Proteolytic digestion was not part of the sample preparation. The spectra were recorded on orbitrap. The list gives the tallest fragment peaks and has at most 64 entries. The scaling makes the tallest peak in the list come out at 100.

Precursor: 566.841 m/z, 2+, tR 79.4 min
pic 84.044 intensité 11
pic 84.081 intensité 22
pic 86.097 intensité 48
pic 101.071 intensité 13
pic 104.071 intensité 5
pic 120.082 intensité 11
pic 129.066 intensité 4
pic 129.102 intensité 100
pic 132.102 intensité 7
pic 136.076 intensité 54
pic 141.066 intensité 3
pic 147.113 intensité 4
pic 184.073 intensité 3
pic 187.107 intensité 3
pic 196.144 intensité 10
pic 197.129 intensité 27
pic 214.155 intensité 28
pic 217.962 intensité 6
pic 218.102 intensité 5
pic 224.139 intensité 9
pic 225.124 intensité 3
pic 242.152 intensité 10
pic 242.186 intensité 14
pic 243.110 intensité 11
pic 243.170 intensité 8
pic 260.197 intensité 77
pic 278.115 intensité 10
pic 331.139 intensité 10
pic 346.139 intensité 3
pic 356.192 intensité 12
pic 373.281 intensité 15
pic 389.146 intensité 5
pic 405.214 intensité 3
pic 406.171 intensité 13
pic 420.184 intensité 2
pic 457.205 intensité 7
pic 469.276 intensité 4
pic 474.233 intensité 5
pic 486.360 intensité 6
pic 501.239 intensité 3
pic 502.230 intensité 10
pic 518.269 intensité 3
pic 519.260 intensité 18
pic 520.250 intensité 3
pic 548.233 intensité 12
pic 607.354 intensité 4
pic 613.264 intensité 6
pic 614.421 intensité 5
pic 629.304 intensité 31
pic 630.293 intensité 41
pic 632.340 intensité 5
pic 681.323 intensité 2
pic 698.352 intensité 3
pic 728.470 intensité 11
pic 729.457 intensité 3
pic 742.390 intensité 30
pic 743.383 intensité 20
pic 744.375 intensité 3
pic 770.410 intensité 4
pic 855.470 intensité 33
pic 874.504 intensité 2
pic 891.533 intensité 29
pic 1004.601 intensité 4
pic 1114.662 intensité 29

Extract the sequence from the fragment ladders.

The uncharged mass of the precursor at m/z 566.841 (2+) is 1131.667 Da.

In the y series, reading runs from the C-terminus and begins at water plus a proton (19.018):
y1 132.102: +113.084 = L/I
y2 260.197: +128.095 = K
y3 373.281: +113.084 = L/I
y4 486.360: +113.079 = L/I
y5 614.421: +128.061 = Q
y6 728.470: +114.049 = N
y7 891.533: +163.063 = Y
y8 1004.601: +113.068 = L/I
What is left from the last y ion to MH+: 128.07 = Q

b ladder from the N-terminus, baseline proton = 1.007:
b2 242.152: +241.145 = a gap, perhaps L/I + Q
b3 405.214: +163.062 = Y
b4 519.260: +114.046 = N

QLYNQIIKL matches; calculated mass 1131.665 Da. The masses do not tell L from I, so that choice is not read from the ladders.

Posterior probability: 99%
Ion assignments:
260.197: y2
136.076: imm(Y)
86.097: imm(L/I)
630.293: b5-NH3
855.470: b7-H2O
629.304: b5-H2O
742.390: b6-H2O
891.533: y7
214.155: a2
84.081: imm(K-NH3)
743.383: b6-NH3
519.260: b4
373.281: y3
242.186: y2-H2O
406.171: int(YNQ)
101.071: a1
356.192: int(NQI)
84.044: imm(Q-NH3)
728.470: y6
243.110: int(NQ)
278.115: int(YN)
242.152: b2
502.230: b4-NH3
224.139: b2-H2O
243.170: y2-NH3
132.102: y1
486.360: y4
614.421: y5
469.276: int(NQII)
1004.601: y8
405.214: b3
225.124: b2-NH3
501.239: b4-H2O
874.504: y7-NH3